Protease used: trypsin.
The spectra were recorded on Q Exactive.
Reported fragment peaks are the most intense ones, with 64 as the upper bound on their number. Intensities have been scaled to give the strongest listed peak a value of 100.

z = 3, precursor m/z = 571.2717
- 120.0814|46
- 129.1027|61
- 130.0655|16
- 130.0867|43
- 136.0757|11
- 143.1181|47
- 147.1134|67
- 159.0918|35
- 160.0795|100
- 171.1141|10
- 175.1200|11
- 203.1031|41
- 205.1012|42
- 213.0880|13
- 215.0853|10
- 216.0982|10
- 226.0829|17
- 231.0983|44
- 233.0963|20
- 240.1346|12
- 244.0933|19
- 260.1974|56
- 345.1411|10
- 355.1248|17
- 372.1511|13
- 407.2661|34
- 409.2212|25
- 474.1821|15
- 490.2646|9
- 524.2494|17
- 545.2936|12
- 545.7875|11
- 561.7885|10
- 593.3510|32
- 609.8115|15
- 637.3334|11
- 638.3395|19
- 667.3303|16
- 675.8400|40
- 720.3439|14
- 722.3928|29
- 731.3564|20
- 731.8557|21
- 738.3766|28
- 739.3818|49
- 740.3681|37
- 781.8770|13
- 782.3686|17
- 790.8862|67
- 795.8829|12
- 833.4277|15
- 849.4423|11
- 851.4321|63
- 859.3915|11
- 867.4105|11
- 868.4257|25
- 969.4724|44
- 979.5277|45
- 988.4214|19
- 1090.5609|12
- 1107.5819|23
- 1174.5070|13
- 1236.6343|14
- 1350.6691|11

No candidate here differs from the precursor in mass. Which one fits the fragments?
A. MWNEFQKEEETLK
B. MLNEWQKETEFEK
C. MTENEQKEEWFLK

C (MTENEQKEEWFLK). Matched b and y ion counts: 3 for A, 3 for B and 15 for C.

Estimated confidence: 0.99
Peak identities: y1 = 147.1134, y2 = 260.1974, y3 = 407.2661, y4 = 593.3510, y5 = 722.3928, y6 = 851.4321, y7 = 979.5277, y7++ = 490.2646, y8 = 1107.5819, y9 = 1236.6343, y10 = 1350.6691, y10++ = 675.8400, y11++ = 740.3681, y12++ = 790.8862, b2 = 233.0963, y1-H2O = 129.1027, y1-NH3 = 130.0867, y6-H2O = 833.4277, y8-NH3 = 1090.5609, y8-H2O++ = 545.2936, y8-NH3++ = 545.7875, y9-H2O++ = 609.8115, y10-NH3++ = 667.3303, y11-H2O++ = 731.3564, y11-NH3++ = 731.8557, y12-H2O++ = 781.8770, y12-NH3++ = 782.3686, b2-H2O = 215.0853, a2 = 205.1012, internal-TE-CO = 203.1031, internal-TE-H2O = 213.0880, internal-EN-CO = 216.0982, internal-EN-H2O = 226.0829, internal-TE = 231.0983, internal-EN = 244.0933, internal-TEN = 345.1411, internal-NEQ = 372.1511, internal-TENE = 474.1821, imm F = 120.0814, imm W = 159.0918
Probable second peptide in the scan: GITETIDFSR, charge 2, m/z 569.79; its peaks: b2 = 171.1141, y1 = 175.1200, y3 = 409.2212, y4 = 524.2494, y5 = 637.3334, y6 = 738.3766